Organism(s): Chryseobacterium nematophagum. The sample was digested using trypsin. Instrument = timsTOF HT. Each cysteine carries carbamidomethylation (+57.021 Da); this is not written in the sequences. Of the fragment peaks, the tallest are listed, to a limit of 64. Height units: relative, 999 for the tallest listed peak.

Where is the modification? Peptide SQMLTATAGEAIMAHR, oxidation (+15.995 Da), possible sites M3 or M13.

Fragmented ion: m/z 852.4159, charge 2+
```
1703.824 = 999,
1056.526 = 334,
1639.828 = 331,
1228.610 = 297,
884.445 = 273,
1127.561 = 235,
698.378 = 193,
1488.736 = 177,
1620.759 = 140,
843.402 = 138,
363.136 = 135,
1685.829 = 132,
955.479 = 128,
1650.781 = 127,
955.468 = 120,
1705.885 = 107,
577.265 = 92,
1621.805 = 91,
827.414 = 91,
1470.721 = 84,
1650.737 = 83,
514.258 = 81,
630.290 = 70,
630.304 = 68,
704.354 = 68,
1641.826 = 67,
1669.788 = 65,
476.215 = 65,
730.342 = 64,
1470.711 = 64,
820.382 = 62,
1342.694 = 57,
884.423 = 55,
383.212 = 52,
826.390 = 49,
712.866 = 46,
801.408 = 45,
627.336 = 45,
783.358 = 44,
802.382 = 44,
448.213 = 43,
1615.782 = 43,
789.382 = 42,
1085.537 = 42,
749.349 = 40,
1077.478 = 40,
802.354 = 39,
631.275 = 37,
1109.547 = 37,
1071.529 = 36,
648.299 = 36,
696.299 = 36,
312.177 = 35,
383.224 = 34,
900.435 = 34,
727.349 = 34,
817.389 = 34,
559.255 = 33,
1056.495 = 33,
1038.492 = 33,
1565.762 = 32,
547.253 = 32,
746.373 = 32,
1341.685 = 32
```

Compatible with y8+ at 884.445, y10+ at 1056.526 and y12+ at 1228.610: M3. Not compatible: M13. Site: M3. Peptide: SQM(+15.99)LTATAGEAIMAHR.

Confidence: firm
Fragment assignments: [(312.177, "y2+"), (363.136, "b3+"), (383.212, "y3+"), (476.215, "b4+"), (514.258, "y4+"), (559.255, "b5-H2O+"), (577.265, "b5+"), (627.336, "y5+"), (630.290, "b6-H2O+"), (631.275, "b6-NH3+"), (648.299, "b6+"), (698.378, "y6+"), (749.349, "b7+"), (802.382, "b8-H2O+"), (820.382, "b8+"), (827.414, "y7+"), (843.402, "prec-H2O++"), (884.445, "y8+"), (955.479, "y9+"), (1056.526, "y10+"), (1077.478, "b11+"), (1109.547, "y11-H2O+"), (1127.561, "y11+"), (1228.610, "y12+"), (1341.685, "y13+"), (1470.721, "y14-H2O+"), (1488.736, "y14+"), (1703.824, "prec+")]